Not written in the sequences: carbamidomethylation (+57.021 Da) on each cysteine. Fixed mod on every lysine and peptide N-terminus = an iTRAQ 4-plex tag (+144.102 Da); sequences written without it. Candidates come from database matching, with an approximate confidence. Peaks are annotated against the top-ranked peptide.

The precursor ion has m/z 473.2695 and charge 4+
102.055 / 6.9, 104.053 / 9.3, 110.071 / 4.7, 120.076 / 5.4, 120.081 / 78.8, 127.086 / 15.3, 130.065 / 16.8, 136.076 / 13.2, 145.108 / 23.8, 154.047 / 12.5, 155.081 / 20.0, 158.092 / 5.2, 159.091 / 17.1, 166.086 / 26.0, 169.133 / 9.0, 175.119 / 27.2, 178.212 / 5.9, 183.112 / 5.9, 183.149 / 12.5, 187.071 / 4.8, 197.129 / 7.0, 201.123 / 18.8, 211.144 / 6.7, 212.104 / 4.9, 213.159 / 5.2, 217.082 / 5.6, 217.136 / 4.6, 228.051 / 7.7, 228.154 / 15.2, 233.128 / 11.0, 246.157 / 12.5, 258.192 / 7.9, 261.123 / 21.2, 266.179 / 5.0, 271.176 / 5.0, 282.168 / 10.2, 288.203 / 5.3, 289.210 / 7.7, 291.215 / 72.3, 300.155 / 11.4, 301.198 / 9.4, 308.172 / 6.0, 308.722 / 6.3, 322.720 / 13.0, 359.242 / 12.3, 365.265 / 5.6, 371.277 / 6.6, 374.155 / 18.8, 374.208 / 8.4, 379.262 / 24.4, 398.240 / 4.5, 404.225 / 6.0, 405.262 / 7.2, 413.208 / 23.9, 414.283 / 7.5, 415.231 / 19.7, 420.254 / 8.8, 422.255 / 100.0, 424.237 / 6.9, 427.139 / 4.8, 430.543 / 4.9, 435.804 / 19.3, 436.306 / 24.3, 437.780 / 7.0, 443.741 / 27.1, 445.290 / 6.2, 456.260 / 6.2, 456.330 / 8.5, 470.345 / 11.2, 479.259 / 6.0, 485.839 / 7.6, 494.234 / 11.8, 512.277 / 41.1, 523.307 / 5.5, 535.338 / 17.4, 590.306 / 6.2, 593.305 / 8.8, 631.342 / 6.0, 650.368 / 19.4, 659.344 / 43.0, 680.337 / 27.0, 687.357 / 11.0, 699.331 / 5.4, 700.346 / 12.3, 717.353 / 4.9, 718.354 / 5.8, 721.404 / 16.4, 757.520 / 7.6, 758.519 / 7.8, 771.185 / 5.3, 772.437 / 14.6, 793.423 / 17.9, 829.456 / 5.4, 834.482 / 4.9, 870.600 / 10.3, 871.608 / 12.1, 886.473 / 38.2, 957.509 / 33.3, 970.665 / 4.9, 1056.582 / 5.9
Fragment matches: y1 +K = 291.22, y2 +M = 422.26, y3 +I = 535.34, y4 +D = 650.37, y5 +A = 721.40, y6 +L = 834.48, b1 +H = 282.17, b2 +M = 413.21, b3 +V = 512.28, b4 +F = 659.34, b5 +L = 772.44, b6 +G = 829.46, b6^2 = 415.23, b7 +G = 886.47, b7^2 = 443.74, b8 +A = 957.51, b8^2 = 479.26, b9 +V = 1056.58, AD internal = 187.07, VL internal = 213.16, LAD internal = 300.16, immonium M = 104.05, immonium H = 110.07, immonium F = 120.08, tag ion = 145.11
Top candidate: HMVFLGGAVLADIMK (near certain)
Elemental formula: C81[13C]6H144N20[15N]2O20S2
Share of listed intensity explained: 45%
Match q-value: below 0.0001
Protein: Actin-related protein 2 (Actr2, P61161)
Residues: 352-366
Protein's organism: Mus musculus
Observed mass: 1889.049 Da
Residues whose order the peaks leave open: none

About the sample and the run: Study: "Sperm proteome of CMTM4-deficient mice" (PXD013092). The sample was obtained from Mus musculus. Experimental condition: material: sperm; itraq mix: Cmtm4 knockout and wild type. The peptides come from proteins digested with trypsin. Acquisition was done on Q Exactive.